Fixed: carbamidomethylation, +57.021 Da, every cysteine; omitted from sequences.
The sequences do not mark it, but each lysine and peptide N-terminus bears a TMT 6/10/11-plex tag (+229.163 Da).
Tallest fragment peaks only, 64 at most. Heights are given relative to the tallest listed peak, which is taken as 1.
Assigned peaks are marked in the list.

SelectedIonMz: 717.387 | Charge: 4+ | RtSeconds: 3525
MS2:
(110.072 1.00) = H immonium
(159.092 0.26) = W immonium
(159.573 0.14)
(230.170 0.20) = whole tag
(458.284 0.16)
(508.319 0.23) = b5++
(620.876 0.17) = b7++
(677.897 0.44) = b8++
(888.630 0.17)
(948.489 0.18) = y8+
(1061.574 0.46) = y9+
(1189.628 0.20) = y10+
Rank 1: KINNSPQNWHQLENIGNFVR, probable
Monoisotopic mass: 2865.5404 Da | Backbone bonds with an ion: 6 of 19 | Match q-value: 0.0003 | Source protein: Calponin (cnn1b, A0A0R4IGU0) | Location: 73-92 | Precursor neutral mass: 2865.519 Da

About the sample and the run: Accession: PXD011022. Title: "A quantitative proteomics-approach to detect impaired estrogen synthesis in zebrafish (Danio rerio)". Species: Danio rerio. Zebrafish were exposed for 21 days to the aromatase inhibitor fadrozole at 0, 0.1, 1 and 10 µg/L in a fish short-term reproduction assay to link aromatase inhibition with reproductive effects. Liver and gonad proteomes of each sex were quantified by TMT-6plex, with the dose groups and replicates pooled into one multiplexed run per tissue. Conditions of this sample: material: testis; time: 21 days exposure. Protein cleavage by trypsin. What were the spectra measured on? Q Exactive.